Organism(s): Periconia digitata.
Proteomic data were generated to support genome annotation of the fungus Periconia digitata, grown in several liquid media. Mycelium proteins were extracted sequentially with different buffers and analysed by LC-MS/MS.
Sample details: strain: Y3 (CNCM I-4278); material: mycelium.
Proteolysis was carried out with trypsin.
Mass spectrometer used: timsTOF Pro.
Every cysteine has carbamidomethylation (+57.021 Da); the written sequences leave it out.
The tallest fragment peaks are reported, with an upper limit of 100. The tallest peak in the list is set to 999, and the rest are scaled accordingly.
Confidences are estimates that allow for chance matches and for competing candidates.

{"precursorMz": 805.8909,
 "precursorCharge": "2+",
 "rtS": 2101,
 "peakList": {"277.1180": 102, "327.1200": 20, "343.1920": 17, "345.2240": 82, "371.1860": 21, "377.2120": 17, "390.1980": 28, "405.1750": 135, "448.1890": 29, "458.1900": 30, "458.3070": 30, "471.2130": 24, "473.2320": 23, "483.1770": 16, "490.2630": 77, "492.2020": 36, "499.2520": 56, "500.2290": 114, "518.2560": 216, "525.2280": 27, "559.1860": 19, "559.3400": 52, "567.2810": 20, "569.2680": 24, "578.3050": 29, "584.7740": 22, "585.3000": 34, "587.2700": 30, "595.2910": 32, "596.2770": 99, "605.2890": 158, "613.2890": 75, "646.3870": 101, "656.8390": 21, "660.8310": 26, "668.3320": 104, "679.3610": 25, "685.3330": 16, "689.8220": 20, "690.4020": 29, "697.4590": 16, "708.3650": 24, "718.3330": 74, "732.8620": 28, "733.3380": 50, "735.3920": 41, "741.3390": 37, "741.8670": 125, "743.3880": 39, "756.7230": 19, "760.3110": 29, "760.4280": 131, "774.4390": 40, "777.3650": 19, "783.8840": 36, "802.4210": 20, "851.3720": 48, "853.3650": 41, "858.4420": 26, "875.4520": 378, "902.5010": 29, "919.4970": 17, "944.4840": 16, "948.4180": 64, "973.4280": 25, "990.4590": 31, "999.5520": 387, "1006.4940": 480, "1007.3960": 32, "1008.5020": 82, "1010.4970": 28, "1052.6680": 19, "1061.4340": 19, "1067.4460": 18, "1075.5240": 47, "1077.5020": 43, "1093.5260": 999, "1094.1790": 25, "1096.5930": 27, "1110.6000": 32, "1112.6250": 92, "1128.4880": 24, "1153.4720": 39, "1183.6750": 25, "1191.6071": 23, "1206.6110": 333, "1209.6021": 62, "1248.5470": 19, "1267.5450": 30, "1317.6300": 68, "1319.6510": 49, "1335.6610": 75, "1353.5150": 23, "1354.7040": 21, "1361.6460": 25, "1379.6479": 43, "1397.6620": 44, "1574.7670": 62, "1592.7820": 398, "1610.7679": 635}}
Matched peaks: y3 345.2240, y4 458.3070, y6 646.3870, y7 760.4280, y8 875.4520, y9 1006.4940, y10 1093.5260, y11 1206.6110, y12 1335.6610, y12²⁺ 668.3320, y13²⁺ 741.8670, b4 405.1750, b5 518.2560, b6 605.2890, b11 1153.4720, b13 1379.6479, y10-H2O 1075.5240, y11-NH3²⁺ 595.2910, y12-H2O 1317.6300, y13-H2O²⁺ 732.8620, b12-H2O 1248.5470, b13-H2O 1361.6460, a5 490.2630, int. FE 277.1180, int. FEL 390.1980
Call: GAFELSMDNSTLLGR - confident, 99%
Modifications: none
Calculated mass: 1609.7770 Da
Bonds covered: 11 of 14
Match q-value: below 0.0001
Measured neutral mass: 1609.767 Da
Order taken from the database: G1-A2, S10-T11, G14-R15